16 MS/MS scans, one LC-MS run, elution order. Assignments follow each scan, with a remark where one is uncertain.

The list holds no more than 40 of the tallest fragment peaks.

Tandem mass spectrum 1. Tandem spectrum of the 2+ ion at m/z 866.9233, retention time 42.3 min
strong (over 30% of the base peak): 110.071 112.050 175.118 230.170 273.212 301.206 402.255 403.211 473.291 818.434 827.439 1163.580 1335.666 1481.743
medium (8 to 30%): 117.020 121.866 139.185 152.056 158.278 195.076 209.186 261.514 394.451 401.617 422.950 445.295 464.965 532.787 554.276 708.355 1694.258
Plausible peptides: {"(+229.16)-ATAPQTQHVS(+79.97)PMR": "98%"}
Explained intensity: 46%
Taxon: Homo sapiens
Precursor neutral mass: 1731.832 Da
Fragment assignments: 175.12 y1 | 403.21 y3 | 301.21 b1 | 402.26 b2 | 473.29 b3 | 532.79 b8²⁺ | 708.36 y6-H3PO4 | 273.21 a1 | 445.30 a3 | 110.07 immonium H | 230.17 intact tag

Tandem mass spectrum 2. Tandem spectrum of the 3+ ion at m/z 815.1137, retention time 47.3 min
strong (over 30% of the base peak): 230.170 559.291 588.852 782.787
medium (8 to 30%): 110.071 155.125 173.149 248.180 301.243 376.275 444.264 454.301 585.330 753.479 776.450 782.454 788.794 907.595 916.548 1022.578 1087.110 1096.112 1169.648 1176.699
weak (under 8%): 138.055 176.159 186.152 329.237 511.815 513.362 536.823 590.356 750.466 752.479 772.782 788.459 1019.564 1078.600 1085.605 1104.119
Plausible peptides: {"(+229.16)-VDDK(+229.16)PSS(+79.97)PGDSSK(+229.16)K(+229.16)": "95%", "(+229.16)-VDDK(+229.16)PS(+79.97)SPGDSSK(+229.16)K(+229.16)": "5%"}
Explained intensity: 55%
Taxon: Homo sapiens
Precursor neutral mass: 2442.319 Da
Fragment assignments for the leading candidate: 376.28 y1 | 907.60 y4 | 454.30 y4²⁺ | 511.82 y5²⁺ | 1176.70 y7 | 588.85 y7²⁺ | 329.24 b1 | 444.26 b2 | 559.29 b3 | 916.55 b4 | 1169.65 b7-H3PO4 | 585.33 b7-H3PO4²⁺ | 301.24 a1 | 782.45 precursor-H3PO4³⁺ | 230.17 intact tag

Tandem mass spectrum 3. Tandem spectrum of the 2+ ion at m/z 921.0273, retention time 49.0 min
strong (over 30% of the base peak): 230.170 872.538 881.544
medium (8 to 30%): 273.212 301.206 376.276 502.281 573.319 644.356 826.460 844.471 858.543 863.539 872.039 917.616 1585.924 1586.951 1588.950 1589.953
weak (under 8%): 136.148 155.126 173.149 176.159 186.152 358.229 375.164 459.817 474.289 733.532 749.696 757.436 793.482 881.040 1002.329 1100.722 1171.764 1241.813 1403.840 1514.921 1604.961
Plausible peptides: {"(+229.16)-AGGSAALS(+79.97)PSK(+229.16)K(+229.16)": "95%"}
Explained intensity: 40%
Taxon: Homo sapiens
Precursor neutral mass: 1840.040 Da
Fragment assignments: 376.28 y1 | 733.53 y2 | 917.62 y4 | 301.21 b1 | 358.23 b2 | 502.28 b4 | 573.32 b5 | 644.36 b6 | 757.44 b7 | 826.46 b8-H3PO4 | 273.21 a1 | 474.29 a4 | 872.04 precursor-H3PO4²⁺ | 230.17 intact tag

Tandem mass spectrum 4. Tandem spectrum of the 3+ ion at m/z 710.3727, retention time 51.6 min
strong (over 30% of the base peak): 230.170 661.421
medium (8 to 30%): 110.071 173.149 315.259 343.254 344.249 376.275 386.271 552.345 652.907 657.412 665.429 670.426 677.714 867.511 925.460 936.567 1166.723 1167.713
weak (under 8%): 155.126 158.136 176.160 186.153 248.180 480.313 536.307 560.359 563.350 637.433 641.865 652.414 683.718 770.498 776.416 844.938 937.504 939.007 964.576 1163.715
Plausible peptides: {"(+229.16)-IHT(+79.97)GEK(+229.16)PYEC(+57.02)K(+229.16)": "80%", "(+229.16)-LHT(+79.97)GEK(+229.16)PYEC(+57.02)K(+229.16)": "20%"}
Precursor neutral mass: 2128.096 Da
Fragment assignments for the leading candidate: 376.28 y1 | 536.31 y2 | 925.46 y5 | 641.87 y6²⁺ | 343.25 b1 | 480.31 b2 | 776.42 y9-H3PO4²⁺ | 844.94 y10-H3PO4²⁺ | 563.35 b3-H3PO4 | 315.26 a1 | 677.71 precursor-H3PO4³⁺ | 110.07 immonium H | 230.17 intact tag

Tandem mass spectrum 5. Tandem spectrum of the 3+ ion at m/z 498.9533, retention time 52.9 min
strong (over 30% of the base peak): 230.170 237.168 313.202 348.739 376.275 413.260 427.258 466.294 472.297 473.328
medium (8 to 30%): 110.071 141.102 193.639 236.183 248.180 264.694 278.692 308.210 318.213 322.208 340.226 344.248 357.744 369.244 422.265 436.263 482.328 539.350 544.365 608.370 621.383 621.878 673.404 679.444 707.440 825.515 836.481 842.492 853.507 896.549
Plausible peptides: {"(+229.16)-RLGS(+79.97)VEAPK(+229.16)": "99%"}
Explained intensity: 60%
Taxon: Homo sapiens
Precursor neutral mass: 1493.838 Da
Fragment assignments: 376.28 y1 | 473.33 y2 | 237.17 y2²⁺ | 544.37 y3 | 673.40 y4 | 193.64 b1²⁺ | 278.69 b3²⁺ | 482.33 b2-NH3 | 539.35 b3-NH3 | 313.20 b4-H3PO4²⁺ | 853.51 b6-H3PO4 | 427.26 b6-H3PO4²⁺ | 466.29 precursor-H3PO4³⁺ | 230.17 intact tag

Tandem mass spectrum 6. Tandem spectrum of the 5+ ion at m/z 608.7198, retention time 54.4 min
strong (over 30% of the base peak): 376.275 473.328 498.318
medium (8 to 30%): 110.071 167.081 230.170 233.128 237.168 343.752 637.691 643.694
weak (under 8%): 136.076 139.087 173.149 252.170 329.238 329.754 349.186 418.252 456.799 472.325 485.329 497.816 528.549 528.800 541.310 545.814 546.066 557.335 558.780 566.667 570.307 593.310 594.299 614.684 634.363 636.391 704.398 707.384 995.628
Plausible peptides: {"(+229.16)-VK(+229.16)PET(+79.97)PPRQSHSGSIS(+79.97)PYPK(+229.16)": "45%", "(+229.16)-VK(+229.16)PET(+79.97)PPRQS(+79.97)HSGSISPYPK(+229.16)": "15%", "(+229.16)-VK(+229.16)PET(+79.97)PPRQSHS(+79.97)GSISPYPK(+229.16)": "15%", "(+229.16)-VK(+229.16)PET(+79.97)PPRQSHSGS(+79.97)ISPYPK(+229.16)": "10%", "other": "15%"}
Taxon: Homo sapiens
Precursor neutral mass: 3038.563 Da
Fragment assignments for the leading candidate: 376.28 y1 | 473.33 y2 | 237.17 y2²⁺ | 636.39 y3 | 329.24 b1 | 343.75 b2²⁺ | 456.80 b4²⁺ | 995.63 b5-H3PO4 | 498.32 b5-H3PO4²⁺ | 110.07 immonium H | 136.08 immonium Y | 230.17 intact tag

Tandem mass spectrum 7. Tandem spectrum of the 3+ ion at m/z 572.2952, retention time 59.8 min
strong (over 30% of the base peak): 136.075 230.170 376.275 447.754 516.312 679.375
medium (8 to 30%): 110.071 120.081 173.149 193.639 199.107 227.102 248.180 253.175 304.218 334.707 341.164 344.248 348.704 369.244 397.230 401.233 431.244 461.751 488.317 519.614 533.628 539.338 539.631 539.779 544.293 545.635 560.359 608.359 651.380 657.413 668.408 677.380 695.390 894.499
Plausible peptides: {"(+229.16)-RFYPESS(+79.97)YK(+229.16)": "80%", "(+229.16)-RFYPES(+79.97)SYK(+229.16)": "10%"}
Taxon: Homo sapiens
Precursor neutral mass: 1713.864 Da
Fragment assignments for the leading candidate: 376.28 y1 | 539.34 y2 | 193.64 b1²⁺ | 348.70 b3²⁺ | 397.23 b4²⁺ | 461.75 b5²⁺ | 608.36 y3-H3PO4 | 695.39 y4-H3PO4 | 516.31 b2-NH3 | 679.38 b3-NH3 | 539.78 b7-H3PO4²⁺ | 668.41 a3 | 539.63 precursor-H3PO4³⁺ | 199.11 internal-PE-CO | 227.10 internal-PE | 120.08 immonium F | 136.08 immonium Y | 230.17 intact tag

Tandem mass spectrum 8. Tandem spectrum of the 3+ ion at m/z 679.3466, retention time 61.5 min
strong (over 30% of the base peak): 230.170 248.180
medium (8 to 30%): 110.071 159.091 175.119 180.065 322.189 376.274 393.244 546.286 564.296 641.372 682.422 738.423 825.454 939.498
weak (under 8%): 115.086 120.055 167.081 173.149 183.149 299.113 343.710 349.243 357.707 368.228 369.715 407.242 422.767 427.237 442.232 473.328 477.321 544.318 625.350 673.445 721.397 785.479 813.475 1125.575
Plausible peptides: {"(+229.16)-RTSS(+79.97)AVWNSPPLQGAR": "60%", "(+229.16)-RTS(+79.97)SAVWNSPPLQGAR": "20%", "(+229.16)-RT(+79.97)SSAVWNSPPLQGAR": "15%"}
Taxon: Homo sapiens
Precursor neutral mass: 2035.018 Da
Fragment assignments for the leading candidate: 175.12 y1 | 544.32 y5 | 641.37 y6 | 738.42 y7 | 369.72 y7²⁺ | 825.45 y8 | 939.50 y9 | 1125.58 y10 | 721.40 y7-NH3 | 322.19 b4-H3PO4²⁺ | 357.71 b5-H3PO4²⁺ | 813.48 b6-H3PO4 | 407.24 b6-H3PO4²⁺ | 159.09 immonium W | 230.17 intact tag

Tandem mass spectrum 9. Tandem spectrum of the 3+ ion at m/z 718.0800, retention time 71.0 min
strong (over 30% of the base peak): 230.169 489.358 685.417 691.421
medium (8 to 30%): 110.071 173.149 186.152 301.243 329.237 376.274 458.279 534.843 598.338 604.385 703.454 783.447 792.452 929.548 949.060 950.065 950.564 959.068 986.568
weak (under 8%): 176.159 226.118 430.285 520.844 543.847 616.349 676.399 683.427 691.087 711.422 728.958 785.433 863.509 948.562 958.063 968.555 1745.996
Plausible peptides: {"(+229.16)-VEGT(+79.97)LK(+229.16)GPEVDLK(+229.16)": "99%"}
Explained intensity: 66%
Taxon: Homo sapiens
Precursor neutral mass: 2151.218 Da
Fragment assignments: 376.27 y1 | 489.36 y2 | 604.39 y3 | 703.45 y4 | 929.55 y6 | 986.57 y7 | 728.96 y9²⁺ | 329.24 b1 | 458.28 b2 | 968.56 y7-H2O | 863.51 y12-H3PO4²⁺ | 598.34 b4-H3PO4 | 711.42 b5-H3PO4 | 534.84 b6-H3PO4²⁺ | 676.40 b9-H3PO4²⁺ | 783.45 b11-H3PO4²⁺ | 301.24 a1 | 430.29 a2 | 685.42 precursor-H3PO4³⁺ | 230.17 intact tag

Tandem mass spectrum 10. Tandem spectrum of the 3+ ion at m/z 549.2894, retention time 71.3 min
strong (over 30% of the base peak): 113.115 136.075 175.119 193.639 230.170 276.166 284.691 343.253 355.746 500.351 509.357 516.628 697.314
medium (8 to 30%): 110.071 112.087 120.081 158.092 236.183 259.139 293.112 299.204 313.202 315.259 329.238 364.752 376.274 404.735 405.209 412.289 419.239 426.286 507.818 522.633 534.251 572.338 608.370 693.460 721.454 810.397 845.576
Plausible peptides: {"(+229.16)-RIS(+79.97)GLIYEETR": "95%"}
Explained intensity: 54%
Taxon: Homo sapiens
Precursor neutral mass: 1644.846 Da
Fragment assignments: 175.12 y1 | 276.17 y2 | 405.21 y3 | 534.25 y4 | 697.31 y5 | 810.40 y6 | 193.64 b1²⁺ | 158.09 y1-NH3 | 259.14 y2-NH3 | 284.69 b3-H3PO4²⁺ | 313.20 b4-H3PO4²⁺ | 426.29 b6-H3PO4²⁺ | 507.82 b7-H3PO4²⁺ | 572.34 b8-H3PO4²⁺ | 516.63 precursor-H3PO4³⁺ | 293.11 internal-YE | 112.09 immonium R-NH3 | 136.08 immonium Y | 230.17 intact tag

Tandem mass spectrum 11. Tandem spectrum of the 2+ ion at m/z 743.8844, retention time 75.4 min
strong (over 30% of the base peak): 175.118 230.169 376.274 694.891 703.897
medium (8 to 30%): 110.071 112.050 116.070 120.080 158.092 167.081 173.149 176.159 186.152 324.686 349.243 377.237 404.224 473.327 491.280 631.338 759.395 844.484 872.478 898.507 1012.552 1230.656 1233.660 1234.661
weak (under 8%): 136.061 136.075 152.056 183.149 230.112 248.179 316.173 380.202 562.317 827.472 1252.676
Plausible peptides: {"(+229.16)-FNAS(+79.97)QLITQR": "99%"}
Explained intensity: 52%
Taxon: Homo sapiens
Precursor neutral mass: 1485.754 Da
Fragment assignments: 175.12 y1 | 404.22 y3 | 377.24 b1 | 491.28 b2 | 562.32 b3 | 158.09 y1-NH3 | 827.47 y7-H3PO4 | 898.51 y8-H3PO4 | 1012.55 y9-H3PO4 | 631.34 b4-H3PO4 | 759.40 b5-H3PO4 | 872.48 b6-H3PO4 | 349.24 a1 | 694.89 precursor-H3PO4²⁺ | 120.08 immonium F | 230.17 intact tag

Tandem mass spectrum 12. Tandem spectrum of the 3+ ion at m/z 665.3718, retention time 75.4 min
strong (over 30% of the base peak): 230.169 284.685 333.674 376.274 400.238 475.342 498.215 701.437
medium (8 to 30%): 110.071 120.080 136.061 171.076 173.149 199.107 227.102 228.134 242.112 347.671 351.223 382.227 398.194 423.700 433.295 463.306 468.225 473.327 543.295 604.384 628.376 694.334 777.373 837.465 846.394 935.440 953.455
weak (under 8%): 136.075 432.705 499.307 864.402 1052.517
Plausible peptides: {"(+229.16)-ST(+79.97)PVTSAVQIPEVK(+229.16)": "85%", "(+229.16)-S(+79.97)TPVTSAVQIPEVK(+229.16)": "15%"}
Explained intensity: 66%
Taxon: Homo sapiens
Precursor neutral mass: 1993.094 Da
Fragment assignments for the leading candidate: 376.27 y1 | 475.34 y2 | 604.38 y3 | 701.44 y4 | 351.22 y4²⁺ | 498.22 b2 | 694.33 b4 | 953.46 b7 | 1052.52 b8 | 400.24 b2-H3PO4 | 777.37 b5-H2O | 864.40 b6-H2O | 935.44 b7-H2O | 199.11 internal-PE-CO | 227.10 internal-PE | 228.13 internal-VQ | 230.17 intact tag

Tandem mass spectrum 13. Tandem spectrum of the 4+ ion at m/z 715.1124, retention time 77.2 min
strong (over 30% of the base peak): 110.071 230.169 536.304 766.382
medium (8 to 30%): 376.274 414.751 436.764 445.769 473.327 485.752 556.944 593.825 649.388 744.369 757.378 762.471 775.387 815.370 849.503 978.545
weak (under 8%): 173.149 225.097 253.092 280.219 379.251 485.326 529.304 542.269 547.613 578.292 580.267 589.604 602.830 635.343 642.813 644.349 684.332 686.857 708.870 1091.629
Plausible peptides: {"(+229.16)-K(+229.16)TS(+79.97)DANETEDHLESLIC(+57.02)K(+229.16)": "60%", "(+229.16)-K(+229.16)T(+79.97)SDANETEDHLESLIC(+57.02)K(+229.16)": "40%"}
Taxon: Homo sapiens
Precursor neutral mass: 2856.420 Da
Fragment assignments for the leading candidate: 376.27 y1 | 536.30 y2 | 649.39 y3 | 762.47 y4 | 849.50 y5 | 978.55 y6 | 1091.63 y7 | 485.75 b4²⁺ | 578.29 b6²⁺ | 642.81 b7²⁺ | 815.37 b10²⁺ | 589.60 b11³⁺ | 379.25 b3-H3PO4²⁺ | 436.76 b4-H3PO4²⁺ | 529.30 b6-H3PO4²⁺ | 593.83 b7-H3PO4²⁺ | 644.35 b8-H3PO4²⁺ | 684.33 b8-H2O²⁺ | 708.87 b9-H3PO4²⁺ | 766.38 b10-H3PO4²⁺ | 225.10 internal-DH-CO | 253.09 internal-DH | 110.07 immonium H | 230.17 intact tag

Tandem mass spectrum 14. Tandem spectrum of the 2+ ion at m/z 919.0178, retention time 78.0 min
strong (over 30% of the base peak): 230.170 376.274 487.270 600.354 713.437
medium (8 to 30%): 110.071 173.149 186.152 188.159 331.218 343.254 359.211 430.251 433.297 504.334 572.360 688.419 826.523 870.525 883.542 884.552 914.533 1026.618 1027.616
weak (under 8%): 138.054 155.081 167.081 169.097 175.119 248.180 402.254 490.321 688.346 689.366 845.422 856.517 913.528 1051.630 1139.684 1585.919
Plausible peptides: {"(+229.16)-EAGLILGVS(+79.97)PSAGK(+229.16)": "99%"}
Explained intensity: 67%
Taxon: Homo sapiens
Precursor neutral mass: 1836.021 Da
Fragment assignments: 376.27 y1 | 433.30 y2 | 504.33 y3 | 688.42 y5 | 359.21 b1 | 430.25 b2 | 487.27 b3 | 600.35 b4 | 713.44 b5 | 826.52 b6 | 883.54 b7 | 913.53 y8-H3PO4 | 1026.62 y9-H3PO4 | 1051.63 b9-H3PO4 | 331.22 a1 | 402.25 a2 | 572.36 a4 | 230.17 intact tag

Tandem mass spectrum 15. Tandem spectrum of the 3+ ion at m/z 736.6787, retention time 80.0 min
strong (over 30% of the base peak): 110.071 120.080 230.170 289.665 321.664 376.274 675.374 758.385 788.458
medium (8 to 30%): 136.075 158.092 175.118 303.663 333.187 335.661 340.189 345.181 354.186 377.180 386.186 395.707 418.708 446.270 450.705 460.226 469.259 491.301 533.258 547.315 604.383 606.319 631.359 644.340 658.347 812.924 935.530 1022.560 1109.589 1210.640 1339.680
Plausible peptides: {"(+229.16)-M(+15.99)SS(+79.97)HTETSSFLQTLTGR": "50%", "(+229.16)-M(+15.99)S(+79.97)SHTETSSFLQTLTGR": "45%"}
Taxon: Homo sapiens
Precursor neutral mass: 2207.014 Da
Fragment assignments for the leading candidate: 175.12 y1 | 333.19 y3 | 446.27 y4 | 547.32 y5 | 675.37 y6 | 788.46 y7 | 935.53 y8 | 1022.56 y9 | 1109.59 y10 | 1210.64 y11 | 1339.68 y12 | 158.09 y1-NH3 | 658.35 y6-NH3 | 533.26 b3-H3PO4 | 335.66 b4-H3PO4²⁺ | 386.19 b5-H3PO4²⁺ | 450.71 b6-H3PO4²⁺ | 110.07 immonium H | 120.08 immonium F | 230.17 intact tag

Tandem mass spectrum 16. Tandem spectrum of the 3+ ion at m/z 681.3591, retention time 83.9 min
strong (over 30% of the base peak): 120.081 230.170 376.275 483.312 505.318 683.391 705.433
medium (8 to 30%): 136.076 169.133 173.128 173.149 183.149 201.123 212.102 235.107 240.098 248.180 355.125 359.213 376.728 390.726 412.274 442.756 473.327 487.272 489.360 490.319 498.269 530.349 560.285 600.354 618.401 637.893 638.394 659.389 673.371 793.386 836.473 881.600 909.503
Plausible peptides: {"(+229.16)-EQLT(+79.97)PSQIMSLEK(+229.16)": "98%"}
Explained intensity: 45%
Taxon: Homo sapiens
Precursor neutral mass: 2041.055 Da
Fragment assignments: 376.28 y1 | 505.32 y2 | 618.40 y3 | 705.43 y4 | 836.47 y5 | 359.21 b1 | 487.27 b2 | 600.35 b3 | 683.39 b4-H3PO4 | 230.17 intact tag

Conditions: The analysed material came from Homo sapiens. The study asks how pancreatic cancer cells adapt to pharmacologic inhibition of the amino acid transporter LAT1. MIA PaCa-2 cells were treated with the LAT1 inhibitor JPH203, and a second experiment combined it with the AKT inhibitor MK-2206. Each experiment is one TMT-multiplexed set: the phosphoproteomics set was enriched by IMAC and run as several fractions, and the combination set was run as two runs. Digestion protease: trypsin. The instrument used was Q Exactive.